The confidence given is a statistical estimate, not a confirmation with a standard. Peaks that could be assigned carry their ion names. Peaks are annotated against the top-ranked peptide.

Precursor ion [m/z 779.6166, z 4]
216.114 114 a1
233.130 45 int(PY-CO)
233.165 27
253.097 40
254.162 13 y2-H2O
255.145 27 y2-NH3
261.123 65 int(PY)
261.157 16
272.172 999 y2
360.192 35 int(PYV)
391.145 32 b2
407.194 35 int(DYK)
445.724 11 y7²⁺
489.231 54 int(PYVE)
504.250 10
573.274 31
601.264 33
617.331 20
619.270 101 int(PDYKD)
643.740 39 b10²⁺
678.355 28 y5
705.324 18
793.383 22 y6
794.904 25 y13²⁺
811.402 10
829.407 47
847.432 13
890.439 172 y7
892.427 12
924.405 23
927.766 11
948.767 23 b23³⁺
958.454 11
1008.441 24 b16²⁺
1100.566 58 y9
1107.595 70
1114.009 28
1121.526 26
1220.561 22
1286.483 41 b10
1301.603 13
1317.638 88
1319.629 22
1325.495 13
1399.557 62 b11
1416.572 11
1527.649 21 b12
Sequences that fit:
#1 [Carbamidomethyl]-WM[Oxidation]NVGHEDDELKPYVEPLPDYKDPR (30%)

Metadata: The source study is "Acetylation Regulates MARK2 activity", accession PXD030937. This one is from Homo sapiens. Recorded for this sample: strain: 293A; material: immunopurified MARK2 gel band from transfected cells; genotype: MARK2-K82R (kinase inactive) overexpression. Proteolysis was carried out with trypsin. The spectra come from Q Exactive HF, and fragmentation was by HCD.